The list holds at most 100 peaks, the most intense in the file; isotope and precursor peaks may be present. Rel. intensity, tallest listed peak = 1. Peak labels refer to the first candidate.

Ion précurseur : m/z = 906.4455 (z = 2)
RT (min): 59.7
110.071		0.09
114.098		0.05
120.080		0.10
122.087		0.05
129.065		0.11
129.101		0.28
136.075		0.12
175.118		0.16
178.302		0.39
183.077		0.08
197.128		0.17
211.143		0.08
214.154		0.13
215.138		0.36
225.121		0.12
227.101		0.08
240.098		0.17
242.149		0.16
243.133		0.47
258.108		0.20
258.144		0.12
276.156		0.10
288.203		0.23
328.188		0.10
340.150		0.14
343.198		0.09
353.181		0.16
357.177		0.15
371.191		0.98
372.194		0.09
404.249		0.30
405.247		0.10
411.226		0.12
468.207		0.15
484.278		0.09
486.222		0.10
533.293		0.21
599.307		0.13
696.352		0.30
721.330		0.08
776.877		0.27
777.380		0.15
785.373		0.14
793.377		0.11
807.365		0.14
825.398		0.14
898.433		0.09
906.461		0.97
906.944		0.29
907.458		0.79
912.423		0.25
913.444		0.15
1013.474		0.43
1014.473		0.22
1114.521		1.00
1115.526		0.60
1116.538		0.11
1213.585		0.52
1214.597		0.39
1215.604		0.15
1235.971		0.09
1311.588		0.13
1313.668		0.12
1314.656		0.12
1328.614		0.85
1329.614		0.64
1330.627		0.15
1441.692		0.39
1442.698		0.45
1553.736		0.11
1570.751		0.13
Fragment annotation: 276.156 (y2 +EK) | 404.249 (y3 +K) | 533.293 (y4 +E) | 696.352 (y5 +Y) | 825.398 (y6 +E) | 912.423 (y7 +S) | 1013.474 (y8 +T) | 1114.521 (y9 +T) | 1213.585 (y10 +V) | 1328.614 (y11 +D) | 1441.692 (y12 +L) | 785.373 (y13++ +Q) | 243.133 (b2 +IE) | 371.191 (b3 +Q) | 484.278 (b4 +L) | 599.307 (b5 +D) | 129.101 (y1-H2O) | 258.144 (y2-H2O) | 1311.588 (y11-NH3) | 776.877 (y13-NH3++) | 225.121 (b2-H2O) | 353.181 (b3-H2O) | 215.138 (a2) | 343.198 (a3) | 214.154 (internal-QL-CO) | 240.098 (internal-EQ-H2O) | 242.149 (internal-QL) | 258.108 (internal-EQ) | 328.188 (internal-LDV) | 357.177 (internal-QLD) | 136.075 (immonium Y) | 372.194 (b3 M+1) | 777.380 (y13-NH3++ M+1) | 1014.473 (y8 M+1) | 1115.526 (y9 M+1) | 1116.538 (y9 M+2) | 1214.597 (y10 M+1) | 1215.604 (y10 M+2) | 1329.614 (y11 M+1) | 1330.627 (y11 M+2) | 1442.698 (y12 M+1)
Suggested sequence: IEQLDVTTSEYEKEK, probability 99%
Calculated mass: 1810.8836 Da | Error: -4.0 ppm | Bonds covered: 12 of 14 | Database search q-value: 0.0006 | Neutral mass: 1810.876 Da

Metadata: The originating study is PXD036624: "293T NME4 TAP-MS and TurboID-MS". Source organism: Homo sapiens. Sample conditions: strain: HEK293T; material: cells; treatment: bait: NME4. The proteins were cleaved with trypsin. Spectra were recorded on Q Exactive HF using HCD fragmentation.